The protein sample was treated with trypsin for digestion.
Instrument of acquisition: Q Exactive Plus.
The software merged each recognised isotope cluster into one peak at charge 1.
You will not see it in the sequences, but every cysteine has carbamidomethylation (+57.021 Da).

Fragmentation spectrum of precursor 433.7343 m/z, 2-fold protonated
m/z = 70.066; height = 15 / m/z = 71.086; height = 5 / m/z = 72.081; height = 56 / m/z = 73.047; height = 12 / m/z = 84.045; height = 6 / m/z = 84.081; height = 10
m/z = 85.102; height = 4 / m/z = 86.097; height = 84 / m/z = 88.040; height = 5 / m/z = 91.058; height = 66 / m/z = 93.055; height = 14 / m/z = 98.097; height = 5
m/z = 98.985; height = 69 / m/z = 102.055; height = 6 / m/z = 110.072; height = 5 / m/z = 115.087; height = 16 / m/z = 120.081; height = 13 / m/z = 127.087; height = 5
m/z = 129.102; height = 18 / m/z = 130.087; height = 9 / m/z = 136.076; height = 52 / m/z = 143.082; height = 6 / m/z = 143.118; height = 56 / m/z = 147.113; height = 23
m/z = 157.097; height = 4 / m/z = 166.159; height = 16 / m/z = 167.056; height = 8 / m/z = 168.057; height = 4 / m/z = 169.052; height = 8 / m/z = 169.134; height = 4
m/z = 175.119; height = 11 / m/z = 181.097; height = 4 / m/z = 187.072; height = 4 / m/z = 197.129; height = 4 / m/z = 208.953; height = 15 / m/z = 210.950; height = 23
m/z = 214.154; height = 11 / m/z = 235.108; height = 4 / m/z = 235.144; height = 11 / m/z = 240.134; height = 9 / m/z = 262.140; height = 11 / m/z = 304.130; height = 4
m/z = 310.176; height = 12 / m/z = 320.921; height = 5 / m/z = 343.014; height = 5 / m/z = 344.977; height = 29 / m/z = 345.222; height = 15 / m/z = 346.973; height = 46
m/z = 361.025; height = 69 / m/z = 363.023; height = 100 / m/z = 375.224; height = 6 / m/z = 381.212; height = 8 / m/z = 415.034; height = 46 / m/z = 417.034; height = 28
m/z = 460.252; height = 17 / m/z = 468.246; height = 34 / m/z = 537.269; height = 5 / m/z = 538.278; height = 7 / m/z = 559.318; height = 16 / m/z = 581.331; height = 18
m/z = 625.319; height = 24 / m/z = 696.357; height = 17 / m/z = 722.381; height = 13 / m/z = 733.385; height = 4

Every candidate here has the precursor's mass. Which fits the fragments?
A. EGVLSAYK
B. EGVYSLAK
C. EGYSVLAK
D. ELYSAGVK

A
Tally of matched b and y ions: 6 for A, 3 for B, 2 for C and 1 for D.

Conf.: confident
Annotation:
Imm-V	72.081
Imm-E-18	84.045
Imm-K-17	84.081
Imm-L/I	86.097
a1	102.055
y1-18	129.102
y1-17	130.087
Imm-Y	136.076
y1	147.113
b2	187.072
y2	310.176
y3	381.212
y4	468.246
y5	581.331